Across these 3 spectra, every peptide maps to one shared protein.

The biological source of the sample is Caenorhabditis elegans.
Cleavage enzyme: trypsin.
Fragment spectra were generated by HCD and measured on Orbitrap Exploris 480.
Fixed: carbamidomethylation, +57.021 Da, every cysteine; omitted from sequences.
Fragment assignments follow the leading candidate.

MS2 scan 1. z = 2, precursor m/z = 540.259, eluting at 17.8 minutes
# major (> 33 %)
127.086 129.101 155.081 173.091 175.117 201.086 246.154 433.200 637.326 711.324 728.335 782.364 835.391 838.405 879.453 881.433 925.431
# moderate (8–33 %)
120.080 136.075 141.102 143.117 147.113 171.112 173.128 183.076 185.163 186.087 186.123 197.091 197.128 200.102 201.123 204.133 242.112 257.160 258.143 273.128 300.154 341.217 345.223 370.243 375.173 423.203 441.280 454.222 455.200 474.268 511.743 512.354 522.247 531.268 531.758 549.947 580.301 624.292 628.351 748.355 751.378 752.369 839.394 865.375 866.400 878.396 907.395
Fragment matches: 175.117 = y1; 345.223 = y3; 474.268 = y4; 637.326 = y5; 751.378 = y6; 838.405 = y7; 925.431 = y8; 511.743 = y9²⁺; 155.081 = b2; 242.112 = b3; 454.222 = y8-H2O²⁺; 127.086 = a2; 300.154 = internal-EGI; 136.075 = immonium Y
Ranking:
#1 GPSSNYEGIR	confident

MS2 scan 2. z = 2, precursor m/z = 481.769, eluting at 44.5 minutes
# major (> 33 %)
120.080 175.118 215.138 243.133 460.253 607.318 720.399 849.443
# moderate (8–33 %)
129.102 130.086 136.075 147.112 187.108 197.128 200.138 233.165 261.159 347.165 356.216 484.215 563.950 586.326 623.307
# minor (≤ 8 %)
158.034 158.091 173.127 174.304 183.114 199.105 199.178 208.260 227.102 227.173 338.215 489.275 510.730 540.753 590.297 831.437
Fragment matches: 175.118 = y1; 347.165 = y3; 460.253 = y4; 607.318 = y5; 720.399 = y6; 849.443 = y7; 243.133 = b2; 356.216 = b3; 158.091 = y1-NH3; 590.297 = y5-NH3; 831.437 = y7-H2O; 215.138 = a2; 233.165 = internal-LF-CO; 261.159 = internal-LF; 120.080 = immonium F
Ranking:
#1 LELFIGDR	confident

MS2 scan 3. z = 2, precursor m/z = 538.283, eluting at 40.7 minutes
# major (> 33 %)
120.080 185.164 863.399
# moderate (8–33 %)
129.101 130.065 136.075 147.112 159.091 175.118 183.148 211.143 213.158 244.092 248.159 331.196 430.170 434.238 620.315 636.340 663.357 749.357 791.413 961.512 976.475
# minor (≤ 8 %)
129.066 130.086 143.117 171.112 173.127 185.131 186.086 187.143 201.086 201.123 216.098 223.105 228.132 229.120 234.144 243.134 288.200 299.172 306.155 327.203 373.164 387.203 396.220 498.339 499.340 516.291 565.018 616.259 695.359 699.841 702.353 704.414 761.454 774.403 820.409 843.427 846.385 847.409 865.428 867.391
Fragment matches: 147.112 = y1; 248.159 = y2; 434.238 = y3; 620.315 = y4; 749.357 = y5; 863.399 = y6; 976.475 = y7; 213.158 = b2; 327.203 = b3; 129.101 = y1-H2O; 130.086 = y1-NH3; 185.164 = a2; 216.098 = internal-NE-CO; 228.132 = internal-IN; 244.092 = internal-NE; 373.164 = internal-WW; 430.170 = internal-NEW; 159.091 = immonium W
Ranking:
#1 VINEWWTK	confident

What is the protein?
CED-5 (ced-5, G5EEN3).